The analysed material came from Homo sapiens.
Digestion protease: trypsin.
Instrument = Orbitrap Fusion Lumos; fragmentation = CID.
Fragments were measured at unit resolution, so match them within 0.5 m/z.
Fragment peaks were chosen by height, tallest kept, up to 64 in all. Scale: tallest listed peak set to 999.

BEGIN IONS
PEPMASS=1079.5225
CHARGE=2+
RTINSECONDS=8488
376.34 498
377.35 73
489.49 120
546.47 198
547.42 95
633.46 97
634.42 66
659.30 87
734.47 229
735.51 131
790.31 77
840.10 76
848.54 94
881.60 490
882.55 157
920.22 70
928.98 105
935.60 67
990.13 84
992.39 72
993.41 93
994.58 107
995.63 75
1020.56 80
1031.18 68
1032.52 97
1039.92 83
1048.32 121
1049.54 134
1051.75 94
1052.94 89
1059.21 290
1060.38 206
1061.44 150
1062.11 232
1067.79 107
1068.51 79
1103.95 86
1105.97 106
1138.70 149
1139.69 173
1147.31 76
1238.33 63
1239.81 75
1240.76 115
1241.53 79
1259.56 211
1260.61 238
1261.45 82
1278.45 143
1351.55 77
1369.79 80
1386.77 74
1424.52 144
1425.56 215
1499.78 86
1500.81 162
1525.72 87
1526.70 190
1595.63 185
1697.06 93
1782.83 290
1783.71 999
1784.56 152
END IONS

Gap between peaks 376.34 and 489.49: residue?
The separation is 113.15, consistent with leucine or isoleucine (L/I) at residue mass 113.08.

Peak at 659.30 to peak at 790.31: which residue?
Gap of 131.01 observed, consistent with residue mass 131.04 for methionine (M).

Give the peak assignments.
376.34  y1+
489.49  y2+
546.47  y3+
633.46  y4+
734.47  y5+
881.60  y6+
994.58  y7+
1138.70  y9+
1239.81  y10+
1499.78  y12+
848.54  y14++
659.30  b5+
790.31  b6+
1020.56  b8+
1424.52  b12+
1525.72  b13+
1782.83  b16+
1259.56  b11-H2O+
992.39  a8+
377.35  y1+ isotope
547.42  y3+ isotope
735.51  y5+ isotope
882.55  y6+ isotope
995.63  y7+ isotope

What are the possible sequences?
[Acetyl]-MEC[Carbamidomethyl]PVMETGSLFTSGIK[TMT6plex]
Conf.: 0.99
Competing matches: none close